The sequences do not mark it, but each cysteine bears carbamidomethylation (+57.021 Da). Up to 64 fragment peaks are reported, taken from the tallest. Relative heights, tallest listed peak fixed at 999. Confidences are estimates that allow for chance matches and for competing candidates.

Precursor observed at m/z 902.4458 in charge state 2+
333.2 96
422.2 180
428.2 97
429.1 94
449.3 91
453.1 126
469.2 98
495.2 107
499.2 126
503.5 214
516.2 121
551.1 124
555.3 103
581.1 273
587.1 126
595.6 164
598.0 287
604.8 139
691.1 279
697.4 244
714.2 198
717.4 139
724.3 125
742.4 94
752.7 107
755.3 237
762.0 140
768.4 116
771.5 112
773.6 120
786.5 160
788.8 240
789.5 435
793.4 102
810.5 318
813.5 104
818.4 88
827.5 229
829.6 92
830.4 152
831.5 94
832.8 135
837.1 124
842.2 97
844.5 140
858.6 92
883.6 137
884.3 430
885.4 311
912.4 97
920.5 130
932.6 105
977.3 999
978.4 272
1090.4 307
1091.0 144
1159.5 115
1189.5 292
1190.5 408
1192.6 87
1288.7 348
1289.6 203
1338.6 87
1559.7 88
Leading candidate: MGNNVVVLGTQWGDEGK, probability 99%
Mass error: +8.3 ppm; Explained intensity: 45%; Cleavages seen: 8 of 16; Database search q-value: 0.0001; From protein: Adenylosuccinate synthetase (purA, P0A7D6); Location: 1-17; Protein's organism: Escherichia coli; Neutral mass: 1802.877 Da
What each peak is: 333.2 [y3]; 691.1 [y6]; 920.5 [y8]; 977.3 [y9]; 1090.4 [y10]; 1189.5 [y11]; 1288.7 [y12]; 837.1 [y16²⁺]; 516.2 [b5]; 714.2 [b7]; 827.5 [b8]; 884.3 [b9]; 499.2 [b5-NH3]; 598.0 [b6-NH3]; 697.4 [b7-NH3]; 1338.6 [b13-H2O]; 587.1 [a6]; 885.4 [b9 13C]; 978.4 [y9 13C]; 1289.6 [y12 13C]

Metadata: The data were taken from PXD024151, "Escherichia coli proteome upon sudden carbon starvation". This sample is of Escherichia coli origin. The sample: material: cells. Enzyme: trypsin. Peptides were fragmented with CID and the spectra were recorded on LTQ Orbitrap Elite. Fragment m/z values are accurate only to about 0.5.